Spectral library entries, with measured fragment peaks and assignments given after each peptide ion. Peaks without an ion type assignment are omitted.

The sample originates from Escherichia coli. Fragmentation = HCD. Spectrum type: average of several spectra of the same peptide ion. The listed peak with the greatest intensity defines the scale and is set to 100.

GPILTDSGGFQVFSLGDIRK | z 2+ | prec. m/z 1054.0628
155.082 65 b2
183.150 24 internal-PI-CO
211.145 11 internal-PI
215.140 15 internal-LT
240.171 34 a3
268.166 87 b3
303.215 13 y2
353.257 30 a4
381.251 20 b4
416.299 100 y3
482.300 13 b5
588.349 30 y5
597.329 16 b6
701.432 17 y6
788.468 40 y7
863.945 14 y16^2
920.488 29 y17^2
935.535 56 y8
1034.604 30 y9
1045.062 20 parent-H2O^2
1162.663 28 y10
1309.733 15 y11
1366.754 24 y12
1423.772 46 y13
1510.809 60 y14
1625.834 50 y15
1726.885 72 y16
1839.977 22 y17
Confidence in the match: very strong, 99%